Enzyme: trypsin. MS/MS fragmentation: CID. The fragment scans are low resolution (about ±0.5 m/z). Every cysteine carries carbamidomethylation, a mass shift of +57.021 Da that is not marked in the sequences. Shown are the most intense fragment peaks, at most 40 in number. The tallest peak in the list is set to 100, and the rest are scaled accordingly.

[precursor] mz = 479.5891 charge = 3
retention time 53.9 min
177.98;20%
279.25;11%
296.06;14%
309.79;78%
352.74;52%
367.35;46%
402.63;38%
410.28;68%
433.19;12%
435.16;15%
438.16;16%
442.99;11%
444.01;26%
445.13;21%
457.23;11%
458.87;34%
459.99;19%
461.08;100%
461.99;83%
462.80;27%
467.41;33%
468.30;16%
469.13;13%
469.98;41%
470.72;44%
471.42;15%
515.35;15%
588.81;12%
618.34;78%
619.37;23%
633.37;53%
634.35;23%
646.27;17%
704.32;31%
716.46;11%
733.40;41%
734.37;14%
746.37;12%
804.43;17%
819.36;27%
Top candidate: RFESLADPLFNK
How sure: 99%
Mods: none; Formula: C66H101N17O19; Calculated monoisotopic mass: 1435.7460 Da; Bond coverage: 8 of 11; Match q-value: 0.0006
What each peak is: y5 618.34; y5++ 309.79; y6 733.40; y6++ 367.35; y7 804.43; y7++ 402.63; b3 433.19; b5 633.37; b6 704.32; b6++ 352.74; b7 819.36; b7++ 410.28; b8++ 458.87; b9++ 515.35; b10++ 588.81; b11++ 646.27; y5 isotope 619.37; b5 isotope 634.35; y6 isotope 734.37